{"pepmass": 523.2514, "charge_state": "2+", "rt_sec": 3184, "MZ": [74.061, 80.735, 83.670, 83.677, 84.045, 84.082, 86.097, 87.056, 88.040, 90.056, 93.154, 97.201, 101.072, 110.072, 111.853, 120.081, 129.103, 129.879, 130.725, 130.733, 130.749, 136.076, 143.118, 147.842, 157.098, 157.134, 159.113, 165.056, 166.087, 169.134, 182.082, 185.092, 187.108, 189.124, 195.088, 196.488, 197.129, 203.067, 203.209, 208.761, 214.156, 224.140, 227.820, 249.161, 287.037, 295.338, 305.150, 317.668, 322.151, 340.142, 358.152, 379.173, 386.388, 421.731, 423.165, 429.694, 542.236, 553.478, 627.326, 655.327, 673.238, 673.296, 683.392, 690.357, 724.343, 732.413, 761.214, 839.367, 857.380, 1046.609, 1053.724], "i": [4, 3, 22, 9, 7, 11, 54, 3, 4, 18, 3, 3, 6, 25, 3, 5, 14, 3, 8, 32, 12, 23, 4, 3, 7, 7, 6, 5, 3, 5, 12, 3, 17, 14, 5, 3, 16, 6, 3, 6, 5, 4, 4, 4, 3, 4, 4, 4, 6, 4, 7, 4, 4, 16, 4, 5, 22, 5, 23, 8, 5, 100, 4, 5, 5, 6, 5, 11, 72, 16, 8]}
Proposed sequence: SPHGYLSDVA (confidence 0.99)
Modified residues: none
Chemical formula: C46H68N12O16
Calculated mass: 1044.4876 Da
Precursor mass error: +0.6 ppm
Explained intensity: 39%
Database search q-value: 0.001
Source protein: Neurogenic locus notch homolog protein 1 (NOTCH1, P46531)
Protein positions: 2205-2214
Species: Homo sapiens
Residues the ladder does not order: S1-P2, S7-D8
Fragment assignments: 857.380 b8, 86.097 imm(L/I), 110.072 imm(H), 136.076 imm(Y), 627.326 a6, 542.236 b5, 90.056 y1, 189.124 y2, 839.367 b8-H2O, 655.327 b6, 358.152 internal HGY, 157.098 a2, 322.151 b3, 724.343 y7, 88.040 imm(D), 379.173 b4, 185.092 b2

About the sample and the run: Sample origin: Homo sapiens. The sample: material: ovarian tumor tissue; clinical group: high-grade serous ovarian carcinoma; extract: MHC class I immunoprecipitated peptides (W6/32). Digestion protocol: none (no protease). Instrument = Q Exactive HF.